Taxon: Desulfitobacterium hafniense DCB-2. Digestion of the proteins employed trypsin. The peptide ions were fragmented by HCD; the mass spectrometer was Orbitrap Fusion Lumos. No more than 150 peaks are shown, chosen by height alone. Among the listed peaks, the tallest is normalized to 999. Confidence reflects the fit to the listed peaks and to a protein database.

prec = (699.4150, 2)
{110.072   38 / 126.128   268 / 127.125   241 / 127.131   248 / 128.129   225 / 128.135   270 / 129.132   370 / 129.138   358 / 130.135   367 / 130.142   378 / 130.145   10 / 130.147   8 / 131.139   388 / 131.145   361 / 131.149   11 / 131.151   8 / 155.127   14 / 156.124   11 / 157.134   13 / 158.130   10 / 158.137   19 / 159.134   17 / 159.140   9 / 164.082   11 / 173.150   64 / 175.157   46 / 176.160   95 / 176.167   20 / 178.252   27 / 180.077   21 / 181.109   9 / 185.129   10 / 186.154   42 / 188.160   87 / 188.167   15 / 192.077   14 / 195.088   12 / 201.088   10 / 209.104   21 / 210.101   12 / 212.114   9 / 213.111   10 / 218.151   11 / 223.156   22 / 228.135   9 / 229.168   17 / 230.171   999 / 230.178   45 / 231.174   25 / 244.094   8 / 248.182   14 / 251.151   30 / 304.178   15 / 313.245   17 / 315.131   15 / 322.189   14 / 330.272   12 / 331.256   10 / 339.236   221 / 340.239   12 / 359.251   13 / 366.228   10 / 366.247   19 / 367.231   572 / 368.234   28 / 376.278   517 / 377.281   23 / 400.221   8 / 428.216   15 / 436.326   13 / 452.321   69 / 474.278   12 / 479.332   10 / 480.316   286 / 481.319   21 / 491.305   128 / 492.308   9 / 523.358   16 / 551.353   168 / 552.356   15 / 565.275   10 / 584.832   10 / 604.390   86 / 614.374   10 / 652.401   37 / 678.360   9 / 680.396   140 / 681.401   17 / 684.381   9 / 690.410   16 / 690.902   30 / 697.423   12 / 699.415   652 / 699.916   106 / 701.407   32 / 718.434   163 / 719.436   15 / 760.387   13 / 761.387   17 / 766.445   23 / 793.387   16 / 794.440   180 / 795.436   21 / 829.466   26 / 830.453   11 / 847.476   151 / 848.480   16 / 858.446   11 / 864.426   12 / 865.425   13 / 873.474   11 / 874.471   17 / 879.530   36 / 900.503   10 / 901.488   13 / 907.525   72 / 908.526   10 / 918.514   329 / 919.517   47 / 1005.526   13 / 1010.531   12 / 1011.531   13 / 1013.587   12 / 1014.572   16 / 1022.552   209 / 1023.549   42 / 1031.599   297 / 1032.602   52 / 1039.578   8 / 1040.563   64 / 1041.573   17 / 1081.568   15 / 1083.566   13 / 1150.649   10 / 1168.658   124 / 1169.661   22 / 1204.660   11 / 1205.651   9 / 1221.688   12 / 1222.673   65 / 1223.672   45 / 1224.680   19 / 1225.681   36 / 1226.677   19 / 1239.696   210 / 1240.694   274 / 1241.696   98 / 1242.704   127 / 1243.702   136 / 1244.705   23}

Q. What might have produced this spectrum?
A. (tmt)-HLAENLDK(tmt)
Probability correct: 99%
Also possible: nothing close

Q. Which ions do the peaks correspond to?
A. 376.278 (y1), 491.305 (y2), 604.390 (y3), 718.434 (y4), 847.476 (y5), 918.514 (y6), 1031.599 (y7), 367.231 (b1), 480.316 (b2), 551.353 (b3), 680.396 (b4), 794.440 (b5), 907.525 (b6), 1022.552 (b7), 359.251 (y1-NH3), 474.278 (y2-NH3), 701.407 (y4-NH3), 829.466 (y5-H2O), 830.453 (y5-NH3), 900.503 (y6-H2O), 901.488 (y6-NH3), 1013.587 (y7-H2O), 1014.572 (y7-NH3), 1005.526 (b7-NH3), 339.236 (a1), 452.321 (a2), 523.358 (a3), 652.401 (a4), 766.445 (a5), 879.530 (a6), 690.410 (parent-H2O++), 690.902 (parent-NH3++), 699.415 (parent++), 157.134 (internal LA-CO), 185.129 (internal LA), 201.088 (internal AE), 228.135 (internal NL), 244.094 (internal EN), 315.131 (internal AEN), 428.216 (internal LAEN), 110.072 (Imm-H), 230.171 (tag ion), 126.128 (reporter ion), 127.125 (reporter ion), 127.131 (reporter ion), 128.129 (reporter ion), 128.135 (reporter ion), 129.132 (reporter ion), 129.138 (reporter ion), 130.135 (reporter ion), 130.142 (reporter ion), 130.145 (reporter ion), 130.147 (reporter ion), 131.139 (reporter ion), 131.145 (reporter ion), 131.149 (reporter ion), 131.151 (reporter ion), 231.174 (tag ion isotope), 340.239 (a1 isotope), 368.234 (b1 isotope), 377.281 (y1 isotope), 481.319 (b2 isotope), 492.308 (y2 isotope), 552.356 (b3 isotope), 681.401 (b4 isotope), 699.916 (parent++ isotope), 719.436 (y4 isotope), 795.436 (b5 isotope), 848.480 (y5 isotope), 908.526 (b6 isotope), 919.517 (y6 isotope), 1023.549 (b7 isotope), 1032.602 (y7 isotope)